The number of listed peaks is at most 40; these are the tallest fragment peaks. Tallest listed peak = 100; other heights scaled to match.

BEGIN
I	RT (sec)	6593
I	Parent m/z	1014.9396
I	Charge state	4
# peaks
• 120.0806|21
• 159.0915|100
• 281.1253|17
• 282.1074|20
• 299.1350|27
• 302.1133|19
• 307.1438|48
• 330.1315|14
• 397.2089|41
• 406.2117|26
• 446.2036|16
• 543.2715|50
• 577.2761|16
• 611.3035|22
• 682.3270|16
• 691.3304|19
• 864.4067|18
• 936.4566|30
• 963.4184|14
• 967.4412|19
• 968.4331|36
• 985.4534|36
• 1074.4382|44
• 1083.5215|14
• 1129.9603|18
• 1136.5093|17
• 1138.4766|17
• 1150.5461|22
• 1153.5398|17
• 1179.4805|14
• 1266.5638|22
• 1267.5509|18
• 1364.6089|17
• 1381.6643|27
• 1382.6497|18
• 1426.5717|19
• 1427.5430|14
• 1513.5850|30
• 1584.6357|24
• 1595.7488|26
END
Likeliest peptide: [Acetyl]-QQFPFHSAPALDVDWQSNNTFASC[Carbamidomethyl]STDM[Oxidation]C[Carbamidomethyl]IHVC[Carbamidomethyl]K (prob. 35%) or something unlisted (prob. 65%)
Observed mass: 4055.729 Da
Marked peaks:
Imm-F	120.0806
Imm-W	159.0915
b2-H2O	281.1253
b2-NH3	282.1074
b2	299.1350
internal DW	302.1133
y2	307.1438
internal DVD	330.1315
internal PALD	397.2089
y3	406.2117
b3	446.2036
y4	543.2715
b10²⁺	577.2761
internal PALDVD	611.3035
b12-H2O²⁺	682.3270
b12²⁺	691.3304
y7	963.4184
b8-H2O	967.4412
b8-NH3	968.4331
b8	985.4534
y18²⁺	1074.4382
y19-NH3²⁺	1129.9603
b10-NH3	1136.5093
y19²⁺	1138.4766
b10	1153.5398
y9	1179.4805
b12-NH3	1364.6089
b12	1381.6643
y11	1426.5717
y12	1513.5850
y13	1584.6357
b14	1595.7488

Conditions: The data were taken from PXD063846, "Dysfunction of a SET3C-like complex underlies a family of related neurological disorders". The sample derives from Mus musculus. Conditions of this sample: strain: Flp-In T-REx 293; material: cells; genotype: TBLR1 knockout; treatment: bait: wild-type TBLR1-mCherry. The enzyme used for digestion was trypsin. Fragmented using HCD.